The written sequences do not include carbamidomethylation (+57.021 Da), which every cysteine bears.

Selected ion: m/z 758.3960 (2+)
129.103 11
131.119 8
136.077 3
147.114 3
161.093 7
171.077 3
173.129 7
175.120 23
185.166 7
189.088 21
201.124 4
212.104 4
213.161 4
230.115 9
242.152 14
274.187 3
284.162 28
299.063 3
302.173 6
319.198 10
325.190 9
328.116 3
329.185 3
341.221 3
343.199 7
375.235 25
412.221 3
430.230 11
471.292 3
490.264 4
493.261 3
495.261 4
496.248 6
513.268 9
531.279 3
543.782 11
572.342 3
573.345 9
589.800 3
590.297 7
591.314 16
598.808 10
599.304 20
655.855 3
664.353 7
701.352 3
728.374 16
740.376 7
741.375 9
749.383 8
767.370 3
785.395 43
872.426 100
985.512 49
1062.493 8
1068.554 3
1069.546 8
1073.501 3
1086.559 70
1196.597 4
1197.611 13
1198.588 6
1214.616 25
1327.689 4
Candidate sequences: {"TSLQTLSGHTDTVR": "99%"}
PTMs: none | Chemical formula: C62H106N20O24 | Calculated monoisotopic mass: 1514.7689 Da | Share of listed intensity explained: 79% | Bond coverage: 12 of 13 | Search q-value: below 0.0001 | Order taken from the database: T1-S2
Fragment matches: 161.093 = a2 | 171.077 = b2-H2O | 173.129 = internal-SL-CO | 175.120 = y1 | 189.088 = b2 | 201.124 = internal-SL | 212.104 = internal-QT-H2O | 230.115 = internal-QT | 242.152 = internal-LQ | 274.187 = y2 | 284.162 = b3-H2O | 302.173 = b3 | 325.190 = internal-LQT-H2O | 329.185 = internal-SLQ | 343.199 = internal-LQT | 375.235 = y3 | 412.221 = b4-H2O | 430.230 = b4 | 490.264 = y4 | 493.261 = y9 2+ | 513.268 = b5-H2O | 531.279 = b5 | 543.782 = y10 2+ | 591.314 = y5 | 598.808 = y11-H2O 2+ | 599.304 = y11-NH3 2+ | 664.353 = y12 2+ | 728.374 = y6 | 749.383 = precursor-H2O 2+ | 785.395 = y7 | 872.426 = y8 | 985.512 = y9 | 1068.554 = y10-H2O | 1086.559 = y10 | 1196.597 = y11-H2O | 1214.616 = y11 | 1327.689 = y12

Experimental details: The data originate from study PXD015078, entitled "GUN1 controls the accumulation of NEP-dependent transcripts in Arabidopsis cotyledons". Species: Arabidopsis thaliana. Recorded for this sample: strain: Col-0; genotype: wild type; material: seedlings (cotyledons); treatment: lincomycin; time: 6 days after sowing; extract: soluble protein fraction. Proteins were proteolysed with trypsin. Measured on Q Exactive.